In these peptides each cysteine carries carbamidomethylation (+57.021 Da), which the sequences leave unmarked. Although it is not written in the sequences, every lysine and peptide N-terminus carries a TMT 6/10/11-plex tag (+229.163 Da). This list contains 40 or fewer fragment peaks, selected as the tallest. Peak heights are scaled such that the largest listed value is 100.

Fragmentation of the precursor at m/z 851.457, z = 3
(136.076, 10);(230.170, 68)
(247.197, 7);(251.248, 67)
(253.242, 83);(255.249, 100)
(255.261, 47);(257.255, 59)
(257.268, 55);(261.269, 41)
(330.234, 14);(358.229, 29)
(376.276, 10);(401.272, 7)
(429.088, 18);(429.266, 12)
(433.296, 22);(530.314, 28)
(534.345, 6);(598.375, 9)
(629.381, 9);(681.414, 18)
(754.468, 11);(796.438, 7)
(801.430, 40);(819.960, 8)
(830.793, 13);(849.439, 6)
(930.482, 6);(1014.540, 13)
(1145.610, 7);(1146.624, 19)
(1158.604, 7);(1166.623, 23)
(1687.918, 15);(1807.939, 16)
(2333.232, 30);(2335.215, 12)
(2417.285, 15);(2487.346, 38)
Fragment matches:
376.28 → y1 +K
433.30 → y2 +G
534.35 → y3 +T
681.41 → y4 +F
796.44 → y5 +D
358.23 → b1 +Q
429.27 → b2 +A
530.31 → b3 +T
629.38 → b4 +V
801.43 → b6 +GD
1014.54 → b8 +VN
1807.94 → b16-CH4SO
330.23 → a1
401.27 → a2
230.17 → whole tag
Likeliest peptide: QATVGDVNTARPGM(ox)LDFTGK (95%)
Formula: C104[13C]8H184N28[15N]2O35S | Theoretical neutral mass: 2551.3470 Da | Backbone bonds with an ion: 11 of 19 | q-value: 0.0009 | Observed mass: 2551.349 Da

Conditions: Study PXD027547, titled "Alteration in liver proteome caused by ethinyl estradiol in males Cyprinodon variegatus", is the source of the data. Organism of origin: Cyprinodon variegatus. The sample: run type: fraction series; material: liver; sex: male; TMT mix: 5 ethinyl estradiol 100 ng/L pools and 5 solvent control (DMSO) pools; time: 7 days exposure. The digesting enzyme was trypsin. MS/MS acquired on LTQ Orbitrap Elite.